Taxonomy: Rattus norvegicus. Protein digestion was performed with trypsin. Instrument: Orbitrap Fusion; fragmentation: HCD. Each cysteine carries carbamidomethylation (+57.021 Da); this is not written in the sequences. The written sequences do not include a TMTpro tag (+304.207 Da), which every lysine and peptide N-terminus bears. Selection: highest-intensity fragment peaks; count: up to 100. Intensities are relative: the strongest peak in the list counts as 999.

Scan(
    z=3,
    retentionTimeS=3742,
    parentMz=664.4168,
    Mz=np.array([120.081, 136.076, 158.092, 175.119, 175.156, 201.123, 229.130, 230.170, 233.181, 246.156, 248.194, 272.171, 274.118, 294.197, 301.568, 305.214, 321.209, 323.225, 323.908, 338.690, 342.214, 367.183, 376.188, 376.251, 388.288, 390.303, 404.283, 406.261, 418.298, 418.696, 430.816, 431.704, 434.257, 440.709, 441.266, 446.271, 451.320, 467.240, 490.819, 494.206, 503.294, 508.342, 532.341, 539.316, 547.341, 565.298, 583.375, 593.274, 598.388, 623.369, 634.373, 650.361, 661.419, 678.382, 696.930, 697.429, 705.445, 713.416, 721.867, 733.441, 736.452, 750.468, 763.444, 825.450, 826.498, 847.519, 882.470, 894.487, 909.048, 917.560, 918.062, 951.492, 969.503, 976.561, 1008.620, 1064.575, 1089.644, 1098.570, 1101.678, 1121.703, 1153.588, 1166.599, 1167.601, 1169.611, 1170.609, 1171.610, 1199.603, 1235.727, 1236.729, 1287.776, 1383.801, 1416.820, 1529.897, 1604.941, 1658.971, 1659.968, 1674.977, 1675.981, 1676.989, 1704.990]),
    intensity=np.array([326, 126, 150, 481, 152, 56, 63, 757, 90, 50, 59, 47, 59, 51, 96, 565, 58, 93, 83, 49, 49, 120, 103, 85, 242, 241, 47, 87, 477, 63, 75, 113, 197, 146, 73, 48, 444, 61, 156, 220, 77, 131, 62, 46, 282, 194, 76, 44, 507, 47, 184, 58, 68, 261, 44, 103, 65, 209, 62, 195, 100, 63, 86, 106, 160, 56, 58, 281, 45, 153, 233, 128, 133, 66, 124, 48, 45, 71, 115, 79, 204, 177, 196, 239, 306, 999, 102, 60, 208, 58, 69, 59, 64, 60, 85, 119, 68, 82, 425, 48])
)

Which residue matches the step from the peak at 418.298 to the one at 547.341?
The interval measures 129.043 and matches glutamate (E), residue mass 129.043.

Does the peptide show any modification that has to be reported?
Nope.

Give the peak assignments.
451.320 (y1 +K), 598.388 (y2 +F), 713.416 (y3 +D), 826.498 (y4 +L), 418.298 (b1 +I), 547.341 (b2 +E), 634.373 (b3 +S), 733.441 (b4 +V), 583.375 (b5^2+ +K), 697.429 (b7^2+ +LD), 390.303 (a1), 705.445 (a4), 376.188 (int(LDF)), 661.419 (int(KLD)), 120.081 (F immonium), 305.214 (tag ion)

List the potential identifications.
IESVKLDFK
Conf.: 99%